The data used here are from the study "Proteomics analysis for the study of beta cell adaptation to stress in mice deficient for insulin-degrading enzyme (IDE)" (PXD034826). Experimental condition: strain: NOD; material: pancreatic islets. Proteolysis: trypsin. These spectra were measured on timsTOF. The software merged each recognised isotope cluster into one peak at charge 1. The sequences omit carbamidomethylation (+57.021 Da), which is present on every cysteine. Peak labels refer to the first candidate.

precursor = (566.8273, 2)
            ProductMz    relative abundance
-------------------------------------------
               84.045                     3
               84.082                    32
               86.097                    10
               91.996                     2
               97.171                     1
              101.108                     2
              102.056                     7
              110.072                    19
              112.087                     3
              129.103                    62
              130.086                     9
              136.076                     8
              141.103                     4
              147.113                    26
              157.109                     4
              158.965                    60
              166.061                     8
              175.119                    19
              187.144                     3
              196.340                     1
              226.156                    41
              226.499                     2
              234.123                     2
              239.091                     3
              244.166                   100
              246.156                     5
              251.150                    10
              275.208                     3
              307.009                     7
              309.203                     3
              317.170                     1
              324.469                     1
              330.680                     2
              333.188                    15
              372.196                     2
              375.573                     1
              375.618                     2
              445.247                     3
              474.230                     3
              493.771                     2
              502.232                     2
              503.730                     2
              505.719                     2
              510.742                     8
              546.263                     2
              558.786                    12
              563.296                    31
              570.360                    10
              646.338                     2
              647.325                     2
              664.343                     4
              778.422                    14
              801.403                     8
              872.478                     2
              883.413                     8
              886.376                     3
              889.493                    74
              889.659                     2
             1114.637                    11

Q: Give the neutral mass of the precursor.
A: The expression (m/z − 1.00728) × 2 evaluates to 1131.640 Da.

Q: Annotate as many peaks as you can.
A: 147.11 -> y1 +K, 244.17 -> y2 +P, 570.36 -> y5 +TPK, 563.30 -> b4, 664.34 -> b5 +T, 889.49 -> b7 +PK, 445.25 -> b7(2+), 493.77 -> b8(2+) +P, 129.10 -> y1-H2O, 130.09 -> y1-NH3, 226.16 -> y2-H2O, 546.26 -> b4-NH3, 646.34 -> b5-H2O, 372.20 -> b6-H2O(2+), 84.08 -> Imm-K-NH3, 101.11 -> Imm-K, 112.09 -> Imm-R-NH3, 136.08 -> Imm-Y

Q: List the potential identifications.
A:
1. RKYDTPKPK (0.95)

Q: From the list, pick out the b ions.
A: b4, b5, b7 and b8.

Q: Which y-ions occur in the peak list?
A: y1, y2 and y5.

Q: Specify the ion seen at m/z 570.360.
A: At m/z 570.360: y5, corresponding to the last 5 residues (TPKPK), charge 1+.